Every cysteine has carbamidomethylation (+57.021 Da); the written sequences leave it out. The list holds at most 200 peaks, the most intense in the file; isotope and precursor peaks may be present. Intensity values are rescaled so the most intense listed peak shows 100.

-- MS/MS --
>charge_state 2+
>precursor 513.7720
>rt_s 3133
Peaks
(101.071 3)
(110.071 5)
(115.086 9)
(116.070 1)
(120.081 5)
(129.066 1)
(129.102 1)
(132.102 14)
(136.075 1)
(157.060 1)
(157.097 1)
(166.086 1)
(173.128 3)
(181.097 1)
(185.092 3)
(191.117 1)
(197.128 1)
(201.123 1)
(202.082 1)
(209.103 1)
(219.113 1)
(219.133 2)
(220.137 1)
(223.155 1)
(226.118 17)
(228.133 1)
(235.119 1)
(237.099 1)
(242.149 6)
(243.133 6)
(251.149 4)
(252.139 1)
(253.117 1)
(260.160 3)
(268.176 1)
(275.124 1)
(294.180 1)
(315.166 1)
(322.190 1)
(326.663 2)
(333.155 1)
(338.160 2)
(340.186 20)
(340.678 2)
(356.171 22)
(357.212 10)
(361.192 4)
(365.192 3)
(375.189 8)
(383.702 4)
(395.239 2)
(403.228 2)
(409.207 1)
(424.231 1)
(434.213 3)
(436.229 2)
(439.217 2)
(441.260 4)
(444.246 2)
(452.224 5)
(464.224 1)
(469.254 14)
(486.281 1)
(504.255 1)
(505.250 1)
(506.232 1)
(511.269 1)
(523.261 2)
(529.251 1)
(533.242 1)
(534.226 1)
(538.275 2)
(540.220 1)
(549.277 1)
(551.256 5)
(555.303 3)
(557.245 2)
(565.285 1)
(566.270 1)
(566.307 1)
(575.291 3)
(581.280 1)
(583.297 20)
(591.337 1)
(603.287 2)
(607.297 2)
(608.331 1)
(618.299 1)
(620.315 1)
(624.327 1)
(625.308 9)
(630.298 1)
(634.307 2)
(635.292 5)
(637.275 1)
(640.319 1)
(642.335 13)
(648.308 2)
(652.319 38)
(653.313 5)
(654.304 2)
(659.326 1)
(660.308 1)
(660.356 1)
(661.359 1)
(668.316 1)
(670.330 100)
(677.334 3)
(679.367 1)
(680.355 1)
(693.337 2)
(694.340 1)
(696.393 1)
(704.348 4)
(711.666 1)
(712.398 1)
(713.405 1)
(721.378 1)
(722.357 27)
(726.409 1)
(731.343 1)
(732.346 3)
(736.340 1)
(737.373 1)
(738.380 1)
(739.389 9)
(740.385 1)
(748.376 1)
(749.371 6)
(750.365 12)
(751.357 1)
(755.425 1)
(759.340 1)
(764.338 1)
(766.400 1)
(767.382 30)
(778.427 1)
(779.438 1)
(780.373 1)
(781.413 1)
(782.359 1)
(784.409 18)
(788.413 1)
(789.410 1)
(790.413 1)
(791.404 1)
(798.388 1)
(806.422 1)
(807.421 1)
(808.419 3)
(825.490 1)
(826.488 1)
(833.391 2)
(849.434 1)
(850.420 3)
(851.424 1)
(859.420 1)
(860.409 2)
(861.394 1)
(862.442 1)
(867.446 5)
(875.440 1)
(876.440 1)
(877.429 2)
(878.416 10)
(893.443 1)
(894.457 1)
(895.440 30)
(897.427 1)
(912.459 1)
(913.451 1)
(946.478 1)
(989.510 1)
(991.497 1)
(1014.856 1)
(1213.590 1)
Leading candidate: FAHLNSPQL, probability 99%
PTMs: none
Calculated mass: 1025.5294 Da
Error: +0.0 ppm
Cleavages seen: 7 of 8
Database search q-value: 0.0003
Protein: Enhancer of mRNA-decapping protein 4 (EDC4, Q6P2E9)
Residues the ladder does not order: F1-A2
Peak labels: y1 = 132.10, y2 = 260.16, y3 = 357.21, y4 = 444.25, b2 = 219.11, b3 = 356.17, b4 = 469.25, b5 = 583.30, b6 = 670.33, b7 = 767.38, b8 = 895.44, y2-18 = 242.15, y2-17 = 243.13, y3-17 = 340.19, y7-17 = 791.40, y8-17 = 862.44, b3-18 = 338.16, b5-18 = 565.29, b5-17 = 566.27, b6-18 = 652.32, b6-18^2 = 326.66, b7-18 = 749.37, b7-18^2 = 375.19, b8-18 = 877.43, b8-17 = 878.42, b8-18^2 = 439.22, a2 = 191.12, a4 = 441.26, a5 = 555.30, a6 = 642.34, a7 = 739.39, a8 = 867.45, int. SP-28 = 157.10, int. SP = 185.09, int. NS = 202.08, int. AH = 209.10, int. HL-28 = 223.16, int. PQ = 226.12, int. LN = 228.13, int. HL = 251.15, int. LNS = 315.17, int. HLN = 365.19, int. AHLN = 436.23, int. HLNS = 452.22, Imm-Q = 101.07, Imm-H = 110.07, Imm-F = 120.08, a7 isotope = 740.39

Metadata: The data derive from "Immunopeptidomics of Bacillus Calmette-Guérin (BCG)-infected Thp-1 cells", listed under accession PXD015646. Conditions of this sample: organism: Homo sapiens infected with Mycobacterium bovis BCG; strain: THP-1; material: macrophage-like cells (PMA-differentiated); treatment: infection with BCG-GFP; extract: HLA class I-bound peptides (W6/32 immunoprecipitation); fraction: pooled odd HPLC fractions. No protease was used to prepare these peptides. Acquired on Orbitrap Fusion Lumos.